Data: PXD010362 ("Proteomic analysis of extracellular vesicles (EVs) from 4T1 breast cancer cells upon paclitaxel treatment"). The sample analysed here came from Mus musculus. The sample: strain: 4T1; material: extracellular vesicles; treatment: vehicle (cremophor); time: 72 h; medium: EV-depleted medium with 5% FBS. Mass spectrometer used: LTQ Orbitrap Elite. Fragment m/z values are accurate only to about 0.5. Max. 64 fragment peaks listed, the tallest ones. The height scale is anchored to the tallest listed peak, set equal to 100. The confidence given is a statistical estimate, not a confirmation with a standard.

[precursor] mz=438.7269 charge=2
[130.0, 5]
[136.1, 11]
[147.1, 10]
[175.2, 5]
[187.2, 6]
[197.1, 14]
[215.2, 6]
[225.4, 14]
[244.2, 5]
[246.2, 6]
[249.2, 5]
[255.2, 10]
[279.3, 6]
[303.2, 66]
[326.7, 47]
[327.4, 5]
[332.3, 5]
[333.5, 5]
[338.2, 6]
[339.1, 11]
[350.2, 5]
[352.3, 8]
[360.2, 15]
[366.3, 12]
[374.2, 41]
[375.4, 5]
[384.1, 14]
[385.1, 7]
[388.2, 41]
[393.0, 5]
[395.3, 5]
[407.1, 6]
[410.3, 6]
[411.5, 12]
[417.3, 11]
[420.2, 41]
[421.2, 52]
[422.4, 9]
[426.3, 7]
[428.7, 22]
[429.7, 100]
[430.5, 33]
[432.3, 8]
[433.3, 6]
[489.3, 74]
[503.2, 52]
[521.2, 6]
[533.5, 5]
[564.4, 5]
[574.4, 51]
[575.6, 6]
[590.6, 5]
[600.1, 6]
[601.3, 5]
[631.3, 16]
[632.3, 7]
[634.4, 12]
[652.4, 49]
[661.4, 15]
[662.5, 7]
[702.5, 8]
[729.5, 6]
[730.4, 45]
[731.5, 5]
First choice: [Dehydrated]-ELYDAGVK [99%]
Mods: dehydration on the N-terminus
Precursor mass error: +0.4 ppm
Source protein: Annexin A2 (Anxa2, P07356)
Organism: Mus musculus
Peak annotations:
[130.0, 5] "none"
[136.1, 11] "Y immonium"
[147.1, 10] "y1"
[175.2, 5] "none"
[187.2, 6] "none"
[197.1, 14] "a2"
[215.2, 6] "none"
[225.4, 14] "b2"
[244.2, 5] "none"
[246.2, 6] "y2"
[249.2, 5] "none"
[255.2, 10] "none"
[279.3, 6] "none"
[303.2, 66] "y3"
[326.7, 47] "y6++"
[327.4, 5] "none"
[332.3, 5] "none"
[333.5, 5] "none"
[338.2, 6] "none"
[339.1, 11] "none"
[350.2, 5] "none"
[352.3, 8] "none"
[360.2, 15] "a3"
[366.3, 12] "none"
[374.2, 41] "y4"
[375.4, 5] "y4 isotope"
[384.1, 14] "none"
[385.1, 7] "none"
[388.2, 41] "b3"
[393.0, 5] "none"
[395.3, 5] "none"
[407.1, 6] "none"
[410.3, 6] "none"
[411.5, 12] "none"
[417.3, 11] "none"
[420.2, 41] "none"
[421.2, 52] "none"
[422.4, 9] "none"
[426.3, 7] "none"
[428.7, 22] "none"
[429.7, 100] "parent-H2O++"
[430.5, 33] "none"
[432.3, 8] "none"
[433.3, 6] "none"
[489.3, 74] "y5"
[503.2, 52] "b4"
[521.2, 6] "none"
[533.5, 5] "none"
[564.4, 5] "none"
[574.4, 51] "b5"
[575.6, 6] "b5 isotope"
[590.6, 5] "none"
[600.1, 6] "none"
[601.3, 5] "none"
[631.3, 16] "b6"
[632.3, 7] "b6 isotope"
[634.4, 12] "y6-H2O"
[652.4, 49] "y6"
[661.4, 15] "none"
[662.5, 7] "none"
[702.5, 8] "none"
[729.5, 6] "none"
[730.4, 45] "b7"
[731.5, 5] "b7 isotope"